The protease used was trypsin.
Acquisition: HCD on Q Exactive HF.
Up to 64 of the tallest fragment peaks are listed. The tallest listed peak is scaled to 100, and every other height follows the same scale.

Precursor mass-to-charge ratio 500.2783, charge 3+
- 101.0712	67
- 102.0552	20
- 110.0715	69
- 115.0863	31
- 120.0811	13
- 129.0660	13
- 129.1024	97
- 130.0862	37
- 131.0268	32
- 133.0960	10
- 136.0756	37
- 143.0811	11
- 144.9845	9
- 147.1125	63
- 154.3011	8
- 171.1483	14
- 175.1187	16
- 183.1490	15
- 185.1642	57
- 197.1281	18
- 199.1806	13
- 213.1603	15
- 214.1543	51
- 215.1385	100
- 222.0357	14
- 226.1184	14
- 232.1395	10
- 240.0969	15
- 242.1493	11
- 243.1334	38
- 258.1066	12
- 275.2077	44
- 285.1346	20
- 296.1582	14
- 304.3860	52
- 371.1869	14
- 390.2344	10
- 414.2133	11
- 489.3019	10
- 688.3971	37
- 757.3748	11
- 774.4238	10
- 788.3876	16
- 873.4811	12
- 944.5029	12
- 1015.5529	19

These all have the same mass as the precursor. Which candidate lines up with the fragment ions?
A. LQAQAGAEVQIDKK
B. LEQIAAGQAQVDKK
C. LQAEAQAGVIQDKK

Candidate B, LEQIAAGQAQVDKK. Matched fragment ions of the b and y series: 4 for A, 9 for B and 4 for C.

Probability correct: 0.99
Fragment annotation: Q immonium 101.0712 | E immonium 102.0552 | y1-H2O 129.1024 | y1-NH3 130.0862 | y1 147.1125 | a2 215.1385 | b2 243.1334 | y2 275.2077 | b3 371.1869 | y3 390.2344 | y4 489.3019 | y6 688.3971 | y8 873.4811 | y10 1015.5529